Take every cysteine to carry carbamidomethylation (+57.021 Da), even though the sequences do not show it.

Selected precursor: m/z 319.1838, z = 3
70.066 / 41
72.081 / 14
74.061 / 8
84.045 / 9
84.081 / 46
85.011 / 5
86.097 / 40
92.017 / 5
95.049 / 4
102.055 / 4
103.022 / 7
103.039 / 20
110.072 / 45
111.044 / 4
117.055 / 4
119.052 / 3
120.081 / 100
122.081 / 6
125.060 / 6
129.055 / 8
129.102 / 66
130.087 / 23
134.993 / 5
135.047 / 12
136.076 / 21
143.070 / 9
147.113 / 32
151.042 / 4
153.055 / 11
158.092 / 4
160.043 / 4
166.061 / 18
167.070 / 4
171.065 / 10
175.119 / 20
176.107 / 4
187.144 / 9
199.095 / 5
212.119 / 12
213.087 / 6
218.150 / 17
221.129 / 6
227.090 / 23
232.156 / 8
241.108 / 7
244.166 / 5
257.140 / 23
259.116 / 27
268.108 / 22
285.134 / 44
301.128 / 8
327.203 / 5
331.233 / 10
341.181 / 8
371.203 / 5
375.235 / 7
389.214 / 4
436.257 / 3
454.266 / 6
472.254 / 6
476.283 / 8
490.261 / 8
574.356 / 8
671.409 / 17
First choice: FHPDKLAK, 0.98
PTMs: none; Molecular formula: C45H70N12O11; Error: +0.9 ppm; Backbone bonds with an ion: 5 of 7; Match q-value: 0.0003; From protein: Protein translocation protein SEC63 (SEC63, P14906); Taxon: Saccharomyces cerevisiae; Order not fixed by the main ion series: F1-H2, D4-K5
Fragment annotation:
mz,ion
147.11,y1 +K
74.06,y1^2
218.15,y2 +A
331.23,y3 +L
574.36,y5 +DK
671.41,y6 +P
285.13,b2 +FH
143.07,b2^2
129.10,y1-18
130.09,y1-17
327.20,y6-18^2
257.14,a2
213.09,internal PD
341.18,internal PDK
454.27,internal PDKL
70.07,P immonium
84.08,K-17 immonium
86.10,L/I immonium
110.07,H immonium
120.08,F immonium

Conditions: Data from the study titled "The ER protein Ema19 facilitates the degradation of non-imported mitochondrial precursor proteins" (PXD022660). The study's record names Chlamydomonas reinhardtii and Saccharomyces cerevisiae. Recorded for this sample: material: cell lysate; medium: full medium with 2% glucose; extract: GFP-Trap co-immunoprecipitation, on-bead tryptic digest. The protease here was trypsin. The mass spectrometer used for acquisition was Q Exactive HF. Charge deconvolution was applied to those fragments whose charge was readable.